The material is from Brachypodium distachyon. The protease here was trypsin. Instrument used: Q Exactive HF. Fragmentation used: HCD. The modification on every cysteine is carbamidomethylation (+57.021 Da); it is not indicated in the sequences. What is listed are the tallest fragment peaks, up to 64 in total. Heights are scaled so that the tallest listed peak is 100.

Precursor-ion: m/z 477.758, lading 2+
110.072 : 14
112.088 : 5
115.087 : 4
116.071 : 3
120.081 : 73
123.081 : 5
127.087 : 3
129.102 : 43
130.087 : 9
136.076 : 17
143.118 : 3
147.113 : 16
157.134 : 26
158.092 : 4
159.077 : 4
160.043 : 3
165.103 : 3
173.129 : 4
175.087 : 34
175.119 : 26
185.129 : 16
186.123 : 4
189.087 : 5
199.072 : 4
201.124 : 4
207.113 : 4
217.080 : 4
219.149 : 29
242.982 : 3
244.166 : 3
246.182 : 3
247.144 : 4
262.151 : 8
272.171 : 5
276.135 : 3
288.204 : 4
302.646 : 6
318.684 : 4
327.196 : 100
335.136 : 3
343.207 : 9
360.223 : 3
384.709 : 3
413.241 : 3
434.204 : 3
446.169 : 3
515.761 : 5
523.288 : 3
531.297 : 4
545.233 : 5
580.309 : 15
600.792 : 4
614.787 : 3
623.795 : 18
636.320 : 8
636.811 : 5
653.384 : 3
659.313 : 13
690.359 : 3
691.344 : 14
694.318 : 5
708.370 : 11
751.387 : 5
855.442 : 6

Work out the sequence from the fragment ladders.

The precursor at m/z 477.758, charge 2+, has a neutral mass of 953.501 Da.

In the y series, reading runs from the C-terminus and begins at water plus a proton (19.018):
y1 147.113: +128.095 = K
y2 246.182: +99.069 = V
y3 360.223: +114.041 = N
y4 523.288: +163.065 = Y
y5 580.309: +57.021 = G
y6 708.370: +128.061 = Q
y7 855.442: +147.072 = F
The whole peptide (MH+) lies 99.07 above the last y ion, matching V

VFQGYNVK matches; calculated mass 953.497 Da.

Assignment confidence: firm, 99%
Assigned peaks:
120.08 imm(F)
129.10 y1-H2O+
219.15 a2+
136.08 imm(Y)
147.11 y1+
580.31 y5+
691.34 y6-NH3+
708.37 y6+
130.09 y1-NH3+
262.15 y4++
855.44 y7+
247.14 b2+
360.22 y3+
335.14 int(GYN)
434.20 int(GYNV)
246.18 y2+
523.29 y4+